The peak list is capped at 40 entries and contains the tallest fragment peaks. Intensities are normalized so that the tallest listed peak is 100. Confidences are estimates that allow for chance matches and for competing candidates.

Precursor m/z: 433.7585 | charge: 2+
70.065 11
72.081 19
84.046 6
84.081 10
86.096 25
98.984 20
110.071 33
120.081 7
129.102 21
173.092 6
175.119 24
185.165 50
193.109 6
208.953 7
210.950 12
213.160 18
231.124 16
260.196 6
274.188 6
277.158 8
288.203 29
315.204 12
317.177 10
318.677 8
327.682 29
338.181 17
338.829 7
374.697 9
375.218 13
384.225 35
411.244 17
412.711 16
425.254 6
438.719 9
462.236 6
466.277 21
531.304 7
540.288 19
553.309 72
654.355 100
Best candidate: VLTSKYR
Match confidence: confident
Calculated monoisotopic mass: 865.5022 Da; Precursor mass error: +0.3 ppm; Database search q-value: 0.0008; Neutral mass: 865.502 Da; Peptide ends: one end was not made by the enzyme; Order not fixed by the main ion series: none
Annotated peaks: 72.081 V immonium | 84.081 K-NH3 immonium | 86.096 L/I immonium | 175.119 y1 | 185.165 a2 | 213.160 b2 | 277.158 y4++ | 318.677 y5-H2O++ | 327.682 y5++ | 338.181 y2 | 375.218 y6-H2O++ | 384.225 y6++ | 466.277 y3 | 553.309 y4 | 654.355 y5

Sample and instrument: The analysed material came from Mus musculus. Sample details: strain: CBB6F1; material: mandible (dentary); genotype: wild type; treatment: post-mortem at 21 °C; time: 24 h post-mortem. Proteins were proteolysed with trypsin. These spectra were measured on Q Exactive.